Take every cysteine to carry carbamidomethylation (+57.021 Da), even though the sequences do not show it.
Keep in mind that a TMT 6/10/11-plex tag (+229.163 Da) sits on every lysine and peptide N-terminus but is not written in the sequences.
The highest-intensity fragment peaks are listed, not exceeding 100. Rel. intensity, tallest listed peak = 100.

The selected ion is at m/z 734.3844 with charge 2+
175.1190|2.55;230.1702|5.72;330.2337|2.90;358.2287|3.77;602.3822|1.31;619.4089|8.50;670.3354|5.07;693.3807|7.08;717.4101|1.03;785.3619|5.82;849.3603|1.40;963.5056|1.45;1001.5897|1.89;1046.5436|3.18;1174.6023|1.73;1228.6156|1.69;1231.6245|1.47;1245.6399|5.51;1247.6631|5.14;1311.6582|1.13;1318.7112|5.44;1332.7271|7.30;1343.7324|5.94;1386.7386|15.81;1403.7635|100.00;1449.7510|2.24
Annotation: 619.4089: y3; 785.3619: b5-CH4SO; 230.1702: tag ion; 670.3354: b4-CH4SO; 358.2287: b1; 1046.5436: y7-CH4SO; 330.2337: a1; 175.1190: y1; 963.5056: y6; 849.3603: b5; 602.3822: y3-NH3; 717.4101: y4-NH3
Top hit: QM[+15.9949]NDDKSR, probable
Chemical formula: C53[13C]8H104N16[15N]2O21S
Precursor mass error: -0.7 ppm
Backbone bonds with an ion: 4 of 7
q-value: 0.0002

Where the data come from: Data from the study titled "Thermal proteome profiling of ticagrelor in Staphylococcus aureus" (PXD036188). Taxonomy: Staphylococcus aureus. Recorded for this sample: tmt mix: ticagrelor doses and temperatures (2D thermal proteome profiling). Enzyme: trypsin. Instrument used: Q Exactive.